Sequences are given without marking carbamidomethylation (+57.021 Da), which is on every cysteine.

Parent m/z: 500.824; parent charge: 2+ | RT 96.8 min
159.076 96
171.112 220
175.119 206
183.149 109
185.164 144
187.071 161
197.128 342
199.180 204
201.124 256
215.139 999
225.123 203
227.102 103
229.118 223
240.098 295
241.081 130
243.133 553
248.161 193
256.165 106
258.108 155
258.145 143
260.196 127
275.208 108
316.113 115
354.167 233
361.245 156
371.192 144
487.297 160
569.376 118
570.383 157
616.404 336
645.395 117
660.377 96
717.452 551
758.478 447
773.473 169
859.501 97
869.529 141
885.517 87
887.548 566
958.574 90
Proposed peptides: {"LGLTGVVITK": 0.99}
Modifications: none; Chemical formula: C46H85N11O13; Calculated mass: 999.6328 Da; Intensity explained: 19%; Protein match: Signal recognition particle protein (ffh, O67615); Protein positions: 234-243; Taxon: Aquifex aeolicus; Precursor neutral mass: 999.633 Da
Marked peaks:
159.076 96 ?
171.112 220 b2
175.119 206 ?
183.149 109 ?
185.164 144 ?
187.071 161 ?
197.128 342 ?
199.180 204 ?
201.124 256 ?
215.139 999 ?
225.123 203 ?
227.102 103 ?
229.118 223 ?
240.098 295 ?
241.081 130 ?
243.133 553 ?
248.161 193 y2
256.165 106 int. GVV
258.108 155 ?
258.145 143 int. TGV
260.196 127 ?
275.208 108 ?
316.113 115 ?
354.167 233 ?
361.245 156 y3
371.192 144 ?
487.297 160 ?
569.376 118 ?
570.383 157 ?
616.404 336 y6
645.395 117 ?
660.377 96 ?
717.452 551 y7
758.478 447 ?
773.473 169 ?
859.501 97 ?
869.529 141 ?
885.517 87 ?
887.548 566 ?
958.574 90 ?

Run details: Sample origin: Aquifex aeolicus. Experimental condition: strain: VF5; material: cells; medium: SME mineral medium with thiosulfate under H2/CO2; time: late exponential phase; extract: total protein extract (5% SDS), S-Trap digestion. Proteins were proteolysed with trypsin. Spectra from Q Exactive, fragmentation method HCD.